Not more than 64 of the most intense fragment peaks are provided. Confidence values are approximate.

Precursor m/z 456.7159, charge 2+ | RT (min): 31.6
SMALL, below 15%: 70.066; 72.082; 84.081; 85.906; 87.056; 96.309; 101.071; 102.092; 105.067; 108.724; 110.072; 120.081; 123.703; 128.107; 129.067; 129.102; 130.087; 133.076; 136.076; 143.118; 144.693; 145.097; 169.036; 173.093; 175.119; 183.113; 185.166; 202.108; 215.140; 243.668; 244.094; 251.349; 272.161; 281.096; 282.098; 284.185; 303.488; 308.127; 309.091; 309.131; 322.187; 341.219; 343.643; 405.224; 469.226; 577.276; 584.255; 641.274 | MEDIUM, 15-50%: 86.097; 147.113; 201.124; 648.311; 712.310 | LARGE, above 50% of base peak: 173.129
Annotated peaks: 86.10: imm L/I, 101.07: internal AG-CO, 120.08: imm F, 129.07: internal AG, 173.13: a2+, 175.12: y1+, 183.11: b2-H2O+, 201.12: b2+, 244.09: internal AGD, 272.16: b3+, 322.19: y2+, 405.22: y3-CH4SO+, 469.23: y3+, 577.28: y5-CH4SO+, 584.26: y4+, 641.27: y5+, 648.31: y6-CH4SO+, 712.31: y6+
Sequence: SIAGDM[+15.9949]FR
Chance of being right: 0.99
PTMs: oxidation on M6 | Chemical formula: C38H61N11O13S | Theoretical neutral mass: 911.4171 Da | Mass error: +0.2 ppm | Matched intensity: 63% | Backbone bonds with an ion: 6 of 7 | Organism: Drosophila melanogaster | Stretches of unproven order: S1-I2

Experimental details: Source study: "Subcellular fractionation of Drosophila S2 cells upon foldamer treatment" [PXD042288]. The sample was prepared from Drosophila melanogaster. Sample conditions: material: cultured cells; medium: Schneider's Drosophila medium; time: 48 h. Digest: trypsin. Instrument used: Q Exactive HF. Fragmentation used: HCD.